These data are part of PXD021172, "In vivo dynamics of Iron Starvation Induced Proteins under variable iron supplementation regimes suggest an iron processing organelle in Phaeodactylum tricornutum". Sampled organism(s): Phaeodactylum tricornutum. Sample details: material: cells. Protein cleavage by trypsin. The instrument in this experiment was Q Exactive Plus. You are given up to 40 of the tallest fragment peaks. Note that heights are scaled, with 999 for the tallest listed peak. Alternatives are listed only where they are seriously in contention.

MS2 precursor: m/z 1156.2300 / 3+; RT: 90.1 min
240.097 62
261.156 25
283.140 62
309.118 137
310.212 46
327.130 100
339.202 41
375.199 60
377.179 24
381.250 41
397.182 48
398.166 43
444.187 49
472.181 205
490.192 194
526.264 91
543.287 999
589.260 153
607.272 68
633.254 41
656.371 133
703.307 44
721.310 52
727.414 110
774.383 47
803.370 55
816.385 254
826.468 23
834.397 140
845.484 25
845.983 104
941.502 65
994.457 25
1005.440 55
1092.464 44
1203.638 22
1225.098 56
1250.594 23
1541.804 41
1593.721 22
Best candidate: [+57.0215]-EASYVNIPVIAFC[+57.0215]DSDSPLQYVDVAIPANNK, less likely, 25% / E[+57.0215]ASYVNIPVIAFC[+57.0215]DSDSPLQYVDVAIPANNK, less likely, 10% / another sequence or form, more likely than not, 65%
These differ only in where the modification sits.
Precursor neutral mass: 3465.668 Da
Interpreted peaks (first sequence):
240.097 62 b2-H2O
261.156 25 y2
283.140 62 int(PAN)
309.118 137 ?
310.212 46 int(IPV)
327.130 100 b3-H2O
339.202 41 int(PLQ)
375.199 60 y3
377.179 24 int(YVN)
381.250 41 int(PVIA)
397.182 48 int(PANN)
398.166 43 ?
444.187 49 ?
472.181 205 ?
490.192 194 b4-H2O
526.264 91 y5-NH3
543.287 999 y5
589.260 153 b5-H2O
607.272 68 b5
633.254 41 ?
656.371 133 y6
703.307 44 b6-H2O
721.310 52 b6
727.414 110 y7
774.383 47 ?
803.370 55 ?
816.385 254 b7-H2O
826.468 23 y8
834.397 140 b7
845.484 25 ?
845.983 104 ?
941.502 65 y9
994.457 25 ?
1005.440 55 ?
1092.464 44 ?
1203.638 22 y11
1225.098 56 ?
1250.594 23 ?
1541.804 41 ?
1593.721 22 ?